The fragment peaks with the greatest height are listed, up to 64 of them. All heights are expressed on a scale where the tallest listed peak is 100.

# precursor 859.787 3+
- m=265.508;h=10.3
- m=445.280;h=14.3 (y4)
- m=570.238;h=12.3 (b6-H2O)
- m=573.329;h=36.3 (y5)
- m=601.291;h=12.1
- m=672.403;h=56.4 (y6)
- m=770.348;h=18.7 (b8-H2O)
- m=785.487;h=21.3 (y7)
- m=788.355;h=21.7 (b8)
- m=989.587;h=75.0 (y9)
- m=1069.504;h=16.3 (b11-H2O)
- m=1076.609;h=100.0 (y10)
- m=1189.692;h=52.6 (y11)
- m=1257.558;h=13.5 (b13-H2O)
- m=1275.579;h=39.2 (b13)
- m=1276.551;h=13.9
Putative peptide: EGVC[+57.0215]AASLPTTMGIISGFLVQNALK, probability 90%
PTMs: carbamidomethylation on C4
Elemental formula: C113H189N29O35S2
Bonds covered: 9 of 24
Protein's organism: Nezara viridula
Order not shown by the fragments: E1-L8, P9-G13, G17-F18, N22-K25

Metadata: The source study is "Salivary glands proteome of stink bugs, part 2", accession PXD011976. Species sampled: Nezara viridula. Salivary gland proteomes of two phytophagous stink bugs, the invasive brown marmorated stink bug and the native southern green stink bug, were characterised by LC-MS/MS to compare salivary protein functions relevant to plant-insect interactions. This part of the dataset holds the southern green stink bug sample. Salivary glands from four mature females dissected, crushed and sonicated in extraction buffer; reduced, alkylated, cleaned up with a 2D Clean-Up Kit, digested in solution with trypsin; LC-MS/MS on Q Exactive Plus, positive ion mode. The sample: material: salivary glands; sex and stage: mature female; extract: soluble protein extract, trypsin digest. Enzyme used for proteolysis: trypsin. Tandem mass spectra were obtained on Q Exactive Plus.